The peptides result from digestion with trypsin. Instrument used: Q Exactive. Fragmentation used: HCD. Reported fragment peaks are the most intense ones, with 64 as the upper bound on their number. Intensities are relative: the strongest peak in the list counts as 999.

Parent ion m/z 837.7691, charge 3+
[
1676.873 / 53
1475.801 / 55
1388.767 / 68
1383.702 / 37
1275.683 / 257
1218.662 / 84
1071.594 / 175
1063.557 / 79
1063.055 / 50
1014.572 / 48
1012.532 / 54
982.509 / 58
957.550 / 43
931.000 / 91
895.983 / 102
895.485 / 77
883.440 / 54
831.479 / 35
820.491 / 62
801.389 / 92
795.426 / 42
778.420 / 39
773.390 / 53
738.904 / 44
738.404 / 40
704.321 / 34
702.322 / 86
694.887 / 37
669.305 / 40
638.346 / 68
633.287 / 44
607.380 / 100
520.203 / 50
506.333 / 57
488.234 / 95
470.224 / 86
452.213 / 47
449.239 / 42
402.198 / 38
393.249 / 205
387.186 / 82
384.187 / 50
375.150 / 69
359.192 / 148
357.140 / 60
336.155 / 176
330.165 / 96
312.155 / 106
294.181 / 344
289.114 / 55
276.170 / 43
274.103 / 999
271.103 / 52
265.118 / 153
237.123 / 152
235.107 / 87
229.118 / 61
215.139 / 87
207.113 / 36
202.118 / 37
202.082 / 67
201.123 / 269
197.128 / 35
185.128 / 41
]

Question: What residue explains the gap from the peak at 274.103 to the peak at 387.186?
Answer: For a gap of 113.083, the match is leucine or isoleucine (L/I), with residue mass 113.084.

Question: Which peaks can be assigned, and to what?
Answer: 294.18 (y(2)+ +FK), 393.25 (y(3)+ +V), 197.13 (y(3)++), 506.33 (y(4)+ +I), 607.38 (y(5)+ +T), 820.49 (y(7)+ +NV), 957.55 (y(8)+ +H), 1014.57 (y(9)+ +G), 1071.59 (y(10)+ +G), 1218.66 (y(11)+ +F), 1275.68 (y(12)+ +G), 638.35 (y(12)++), 1388.77 (y(13)+ +L), 694.89 (y(13)++), 1475.80 (y(14)+ +S), 738.40 (y(14)++), 795.43 (y(15)++ +N), 1676.87 (y(16)+ +S), 895.49 (y(17)++ +L), 931.00 (y(18)++ +A), 1012.53 (y(19)++ +Y), 1063.06 (y(20)++ +T), 274.10 (b(3)+ +SAD), 387.19 (b(4)+ +I), 488.23 (b(5)+ +T), 276.17 (y(2)-H2O+), 470.22 (b(5)-H2O+), 633.29 (b(6)-H2O+), 704.32 (b(7)-H2O+), 359.19 (a(4)+), 185.13 (int AL), 201.12 (int LS), 202.08 (int SN), 207.11 (int YA-CO), 215.14 (int IT), 229.12 (int DI), 235.11 (int YA), 237.12 (int TY-CO), 265.12 (int TY), 271.10 (int SNS-H2O), 289.11 (int SNS), 312.16 (int DIT-H2O), 330.17 (int DIT), 336.16 (int TYA), 402.20 (int LSNS), 449.24 (int ITYA), 738.90 (y(14)++ isotope), 895.98 (y(17)++ isotope), 1063.56 (y(20)++ isotope)

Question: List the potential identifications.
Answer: SADITYALSNSLGFGGHNVTIVFK (99%)

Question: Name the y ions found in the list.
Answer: y2, y3, y4, y5, y7, y8, y9, y10, y11, y12, y13, y14, y15, y16, y17, y18, y19 and y20.

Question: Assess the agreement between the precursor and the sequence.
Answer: Error in ppm: +2.0 (calculated m/z 837.7675).

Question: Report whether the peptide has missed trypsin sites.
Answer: It has none.

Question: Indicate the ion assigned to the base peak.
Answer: Ion b(3)+ is the peak at m/z 274.103: the first 3 residues (SAD), charge 1+.